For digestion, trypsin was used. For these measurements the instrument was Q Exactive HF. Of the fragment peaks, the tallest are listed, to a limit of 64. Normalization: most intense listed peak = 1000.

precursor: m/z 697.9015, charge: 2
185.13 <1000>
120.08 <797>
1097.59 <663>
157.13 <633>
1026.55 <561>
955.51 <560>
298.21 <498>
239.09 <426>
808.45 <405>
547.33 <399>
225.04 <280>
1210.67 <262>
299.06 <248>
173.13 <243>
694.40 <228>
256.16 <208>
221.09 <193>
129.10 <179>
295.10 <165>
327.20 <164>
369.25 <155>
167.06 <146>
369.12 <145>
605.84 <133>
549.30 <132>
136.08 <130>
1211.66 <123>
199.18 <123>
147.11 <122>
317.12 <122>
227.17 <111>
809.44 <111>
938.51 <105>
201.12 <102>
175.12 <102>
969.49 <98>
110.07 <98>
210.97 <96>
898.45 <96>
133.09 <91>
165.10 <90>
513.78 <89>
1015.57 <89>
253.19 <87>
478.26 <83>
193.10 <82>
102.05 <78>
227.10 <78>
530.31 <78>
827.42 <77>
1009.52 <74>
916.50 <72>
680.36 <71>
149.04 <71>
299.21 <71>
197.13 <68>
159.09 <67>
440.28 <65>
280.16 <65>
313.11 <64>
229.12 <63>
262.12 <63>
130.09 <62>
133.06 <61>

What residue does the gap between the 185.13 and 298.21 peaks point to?
Subtraction gives 113.08, which matches the residue mass of leucine or isoleucine (L/I) (113.08).

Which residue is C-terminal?
K, that is, lysine.

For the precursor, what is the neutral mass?
With 1.00728 as the proton mass, (m/z − 1.00728) × 2 = 1393.788 Da.

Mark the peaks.
147.11: y1 +K, 547.33: y4 +PFR, 694.40: y5 +F, 808.45: y6 +N, 955.51: y7 +F, 478.26: y7++, 1026.55: y8 +A, 513.78: y8++, 1097.59: y9 +A, 549.30: y9++, 1210.67: y10 +L, 605.84: y10++, 185.13: b2 +AL, 298.21: b3 +L, 369.25: b4 +A, 440.28: b5 +A, 129.10: y1-H2O, 130.09: y1-NH3, 530.31: y4-NH3, 1009.52: y8-NH3, 157.13: a2, 199.18: internal-LL-CO, 227.17: internal-LL, 256.16: internal-LAA, 262.12: internal-FN, 120.08: immonium F

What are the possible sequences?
{"ALLAAFNFPFRK": "firm, 99%"}

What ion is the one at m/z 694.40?
m/z 694.40 is identified as y5, representing the last 5 residues (FPFRK), charge 1+.

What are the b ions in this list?
b2, b3, b4 and b5.

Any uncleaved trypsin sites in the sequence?
Number missed: 1, directly after R11.